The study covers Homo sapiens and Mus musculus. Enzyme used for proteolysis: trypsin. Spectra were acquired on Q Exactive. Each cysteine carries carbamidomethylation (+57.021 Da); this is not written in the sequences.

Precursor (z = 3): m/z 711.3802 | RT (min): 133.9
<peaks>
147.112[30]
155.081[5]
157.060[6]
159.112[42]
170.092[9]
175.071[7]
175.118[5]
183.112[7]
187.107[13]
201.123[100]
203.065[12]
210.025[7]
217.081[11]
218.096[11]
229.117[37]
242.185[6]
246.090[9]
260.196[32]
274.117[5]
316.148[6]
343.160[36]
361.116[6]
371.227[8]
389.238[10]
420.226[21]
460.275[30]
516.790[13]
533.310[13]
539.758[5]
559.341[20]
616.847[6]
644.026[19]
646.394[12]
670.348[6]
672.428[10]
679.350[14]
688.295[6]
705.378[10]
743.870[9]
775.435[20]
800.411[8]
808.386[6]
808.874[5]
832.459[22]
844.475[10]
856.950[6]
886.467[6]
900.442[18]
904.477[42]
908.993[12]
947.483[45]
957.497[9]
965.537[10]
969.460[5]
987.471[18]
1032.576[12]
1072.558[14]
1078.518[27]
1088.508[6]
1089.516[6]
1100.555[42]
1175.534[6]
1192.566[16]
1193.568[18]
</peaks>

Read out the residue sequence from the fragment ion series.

The precursor is at m/z 711.3802, its charge is 3+, and its neutral mass is 2131.119 Da.

y series | from C-terminus | start H2O + H+ (19.018):
y1 147.112: +128.094 = K
y2 260.196: +113.084 = L/I
y3 420.226: +160.030 = C(+57.02)
y4 533.310: +113.084 = L/I
y5 646.394: +113.084 = L/I
y6 775.435: +129.041 = E
y7 904.477: +129.042 = E
y8 1032.576: +128.099 = K
Taking the last y ion from MH+ leaves 1099.55 = residues not identified by this step

b ions, from the N-terminus, starting at a proton (1.007):
b2 203.065: +202.058 = perhaps A + M, or D + S (order unknown)
b3 316.148: +113.083 = L/I
b 900.442: +584.294 = residues not identified by this step
b 987.471: +87.029 = S
b 1100.555: +113.084 = L/I

Result: <gap 202.058>L<gap 584.294>SLKEELLCLK, incomplete where a mass is shown. L = Leu or Ile.

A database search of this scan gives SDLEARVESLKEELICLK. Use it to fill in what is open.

SD accounts for the 202.058 gap (calc. 202.059).
EARVE accounts for the 584.294 gap (calc. 584.292).
Total: 2131.119 Da calculated, 2131.119 Da from the precursor.

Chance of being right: 99%
Assignments:
y7	904.477
b10	1100.555
y2	260.196
y1	147.112
y3	420.226
y6	775.435
y16^3	644.026
b8	900.442
b9	987.471
b12^2	679.350
a10	1072.558
y4	533.310
y8^2	516.790
y5	646.394
y15^2	908.993
b2	203.065
y8	1032.576
prec-H2O^3	705.378
y14^2	844.475
y16^2	965.537
b13^2	743.870
LKE internal	371.227
b14^2	800.411
a2	175.071
y7-H2O	886.467
y10^2	616.847
b12-H2O^2	670.348
b15^2	856.950
b3	316.148
y2-H2O	242.185
b9-H2O	969.460
Looks chimeric with: DLNMDCIVAEIK, charge 2, m/z 710.85; its peaks: b2 229.117, b3 343.160, y3 389.238, y4 460.275, y5 559.341, y6 672.428, y7 832.459, y8 947.483, y9 1078.518, y10 1192.566